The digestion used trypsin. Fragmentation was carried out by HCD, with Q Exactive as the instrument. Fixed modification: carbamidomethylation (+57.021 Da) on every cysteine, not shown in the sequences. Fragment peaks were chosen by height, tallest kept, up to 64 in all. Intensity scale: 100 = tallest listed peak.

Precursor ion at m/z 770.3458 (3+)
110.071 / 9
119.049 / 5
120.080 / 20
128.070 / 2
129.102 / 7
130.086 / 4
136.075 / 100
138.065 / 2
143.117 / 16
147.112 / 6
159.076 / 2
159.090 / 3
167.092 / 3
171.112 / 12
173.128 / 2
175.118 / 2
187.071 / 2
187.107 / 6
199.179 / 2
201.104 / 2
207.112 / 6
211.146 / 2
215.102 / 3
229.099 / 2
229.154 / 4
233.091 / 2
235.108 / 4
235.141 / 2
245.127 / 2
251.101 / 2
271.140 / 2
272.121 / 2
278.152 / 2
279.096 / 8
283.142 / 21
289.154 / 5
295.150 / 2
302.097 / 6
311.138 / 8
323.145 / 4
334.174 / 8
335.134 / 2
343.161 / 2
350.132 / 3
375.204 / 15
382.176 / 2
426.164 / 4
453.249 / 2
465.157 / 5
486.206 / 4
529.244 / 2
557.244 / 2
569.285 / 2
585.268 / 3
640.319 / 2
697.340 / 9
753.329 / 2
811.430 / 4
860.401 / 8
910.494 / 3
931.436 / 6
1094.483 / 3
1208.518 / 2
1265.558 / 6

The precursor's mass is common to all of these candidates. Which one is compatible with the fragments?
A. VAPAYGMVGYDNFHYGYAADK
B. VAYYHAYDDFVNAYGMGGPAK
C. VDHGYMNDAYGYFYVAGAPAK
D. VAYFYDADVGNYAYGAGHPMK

D = VAYFYDADVGNYAYGAGHPMK. The counts of b and y ions that match are 3 for A, 3 for B, 2 for C and 11 for D.

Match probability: 99%
Marked peaks: 136.075 (Imm-Y); 283.142 (internal YF-CO); 120.080 (Imm-F); 143.117 (a2); 375.204 (y3); 171.112 (b2); 110.071 (Imm-H); 697.340 (y7); 311.138 (internal YF); 860.401 (y8); 334.174 (b3); 279.096 (internal YD); 129.102 (y1-H2O); 147.112 (y1); 1265.558 (y12); 931.436 (y9); 207.112 (internal AY-CO); 302.097 (internal DAD); 187.107 (internal DV-CO); 465.157 (internal YDAD); 426.164 (internal FYD); 235.108 (internal AY); 323.145 (internal GAGH); 130.086 (y1-NH3); 215.102 (internal DV); 350.132 (internal YDA); 640.319 (y6); 187.071 (internal DA); 159.076 (internal DA-CO); 278.152 (y2); 569.285 (y5); 201.104 (internal PM-CO); 343.161 (internal ADVG); 271.140 (internal VGN); 229.099 (internal PM); 335.134 (internal GNY); 272.121 (internal DVG); 382.176 (internal AYF); 251.101 (internal YD-CO)